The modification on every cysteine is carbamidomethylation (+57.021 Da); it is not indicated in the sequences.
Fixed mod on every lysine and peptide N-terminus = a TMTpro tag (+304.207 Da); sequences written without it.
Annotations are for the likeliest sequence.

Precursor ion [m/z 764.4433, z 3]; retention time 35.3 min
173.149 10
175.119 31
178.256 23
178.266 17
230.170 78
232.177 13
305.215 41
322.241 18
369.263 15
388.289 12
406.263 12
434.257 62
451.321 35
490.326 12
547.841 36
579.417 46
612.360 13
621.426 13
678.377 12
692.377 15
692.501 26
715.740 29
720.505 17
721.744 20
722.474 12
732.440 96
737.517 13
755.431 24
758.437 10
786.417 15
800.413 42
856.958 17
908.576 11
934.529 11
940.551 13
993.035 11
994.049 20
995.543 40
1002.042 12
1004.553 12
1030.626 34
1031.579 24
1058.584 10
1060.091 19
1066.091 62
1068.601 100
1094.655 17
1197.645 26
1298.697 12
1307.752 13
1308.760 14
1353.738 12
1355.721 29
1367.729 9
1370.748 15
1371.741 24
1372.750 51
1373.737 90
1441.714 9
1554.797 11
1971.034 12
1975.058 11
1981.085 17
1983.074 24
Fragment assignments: {"whole tag": 305.215, "b1++": 369.263, "y1": 451.321, "b6++": 612.360, "b1": 737.517, "b9++": 755.431, "p-H2O+++": 758.437, "y7": 1068.601, "y11": 1441.714, "y12": 1554.797}
Putative IDs:
1. KLNSGDASQPSFK, probability 90%
PTMs: only the fixed ones
Formula: C83[13C]21H170N20[15N]6O30
Precursor mass error: -1.0 ppm
Source protein: tRNA (adenine(37)-N6)-methyltransferase (Trmo, Q562D6)
Protein positions: 341-353
Protein's organism: Mus musculus
Precursor neutral mass: 2290.308 Da
Residues whose order the peaks leave open: N3-D6, A7-Q9, P10-F12

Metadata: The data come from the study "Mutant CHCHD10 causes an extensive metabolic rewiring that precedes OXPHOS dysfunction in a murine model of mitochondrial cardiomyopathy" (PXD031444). The sample was taken from Mus musculus. Sample details: material: heart. Protein cleavage by trypsin. Fragmentation was carried out by HCD, with Orbitrap Fusion Lumos as the instrument.